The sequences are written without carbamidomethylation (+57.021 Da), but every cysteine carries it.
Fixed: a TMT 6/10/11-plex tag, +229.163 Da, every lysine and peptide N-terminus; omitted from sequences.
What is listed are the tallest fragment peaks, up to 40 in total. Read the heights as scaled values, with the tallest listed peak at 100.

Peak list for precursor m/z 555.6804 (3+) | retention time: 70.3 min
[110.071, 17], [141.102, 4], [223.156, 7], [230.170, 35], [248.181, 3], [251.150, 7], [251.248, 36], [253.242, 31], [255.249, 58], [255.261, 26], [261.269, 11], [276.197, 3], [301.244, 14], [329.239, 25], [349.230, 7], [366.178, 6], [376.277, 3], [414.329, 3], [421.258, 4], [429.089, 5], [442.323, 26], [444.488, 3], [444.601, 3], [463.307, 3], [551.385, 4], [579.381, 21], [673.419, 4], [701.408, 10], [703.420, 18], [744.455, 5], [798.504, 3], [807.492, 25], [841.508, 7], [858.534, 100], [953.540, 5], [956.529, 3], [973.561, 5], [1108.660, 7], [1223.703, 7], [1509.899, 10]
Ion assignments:
- imm(H), 110.071
- int. IH-CO, 223.156
- tag ion, 230.170
- int. IH, 251.150
- a1, 301.244
- b1, 329.239
- int. HID, 366.178
- a2, 414.329
- y6-NH3++, 421.258
- b2, 442.323
- a3, 551.385
- b3, 579.381
- y4-NH3, 673.419
- y5-NH3, 744.455
- b5, 807.492
- y6-NH3, 841.508
- y6, 858.534
- y7-NH3, 956.529
- y7, 973.561
- y9, 1223.703
Putative IDs: {"VIHIDPATGKR": "99%"}
Mods: only the fixed ones
Chemical formula: C69[13C]8H131N19[15N]2O19
Calculated mass: 1664.0139 Da
Mass error: +3.3 ppm
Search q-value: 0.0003
Stretches of unproven order: P6-R11

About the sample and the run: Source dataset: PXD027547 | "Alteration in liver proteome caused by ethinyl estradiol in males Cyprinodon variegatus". The sample comes from Cyprinodon variegatus. Conditions of this sample: run type: fraction series; material: liver; sex: male; TMT mix: 5 ethinyl estradiol 100 ng/L pools and 5 solvent control (DMSO) pools; time: 7 days exposure. Proteins were subjected to digestion with trypsin. Instrument = LTQ Orbitrap Elite.